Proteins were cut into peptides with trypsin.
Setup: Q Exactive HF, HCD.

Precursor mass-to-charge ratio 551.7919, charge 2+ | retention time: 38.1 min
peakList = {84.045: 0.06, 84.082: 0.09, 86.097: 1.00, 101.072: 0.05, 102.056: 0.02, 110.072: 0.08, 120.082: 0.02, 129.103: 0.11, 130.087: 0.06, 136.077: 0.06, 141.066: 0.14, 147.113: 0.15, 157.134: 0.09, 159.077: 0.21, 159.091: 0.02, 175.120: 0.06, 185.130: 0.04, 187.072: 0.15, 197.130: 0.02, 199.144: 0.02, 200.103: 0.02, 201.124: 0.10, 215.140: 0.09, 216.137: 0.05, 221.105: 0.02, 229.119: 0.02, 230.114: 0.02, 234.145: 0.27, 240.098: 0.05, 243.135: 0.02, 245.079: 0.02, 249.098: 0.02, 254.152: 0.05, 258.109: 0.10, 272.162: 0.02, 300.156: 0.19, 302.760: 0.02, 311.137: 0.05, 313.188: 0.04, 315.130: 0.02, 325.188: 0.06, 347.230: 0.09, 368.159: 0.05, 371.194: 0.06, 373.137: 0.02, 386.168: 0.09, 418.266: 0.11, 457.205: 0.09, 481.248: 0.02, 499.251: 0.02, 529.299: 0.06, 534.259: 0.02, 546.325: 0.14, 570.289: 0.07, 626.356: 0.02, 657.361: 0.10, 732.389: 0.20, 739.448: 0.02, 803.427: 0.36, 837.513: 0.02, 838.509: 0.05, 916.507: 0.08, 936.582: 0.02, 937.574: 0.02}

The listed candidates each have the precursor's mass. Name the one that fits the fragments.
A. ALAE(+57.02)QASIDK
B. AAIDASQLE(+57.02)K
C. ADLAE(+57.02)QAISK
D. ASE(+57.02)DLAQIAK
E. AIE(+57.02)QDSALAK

The answer is ADLAE(+57.02)QAISK, option C.

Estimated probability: 90%
Peak assignments: 84.045 [imm Q-NH3], 84.082 [imm K-NH3], 86.097 [imm L/I], 101.072 [imm Q], 129.103 [y1-H2O+], 130.087 [y1-NH3+], 147.113 [y1+], 157.134 [LA-CO internal], 159.077 [a2+], 185.130 [LA internal], 187.072 [b2+], 200.103 [QA internal], 201.124 [IS internal], 216.137 [y2-H2O+], 229.119 [DL internal], 230.114 [AE(+57.02)-CO internal], 234.145 [y2+], 240.098 [AE(+57.02)-H2O internal], 258.109 [AE(+57.02) internal], 272.162 [a3+], 300.156 [b3+], 313.188 [QAI internal], 315.130 [E(+57.02)Q internal], 347.230 [y3+], 368.159 [AE(+57.02)Q-H2O internal], 371.194 [b4+], 386.168 [AE(+57.02)Q internal], 418.266 [y4+], 457.205 [AE(+57.02)QA internal], 499.251 [LAE(+57.02)Q internal], 529.299 [y5-NH3+], 546.325 [y5+], 732.389 [y6+], 803.427 [y7+], 916.507 [y8+]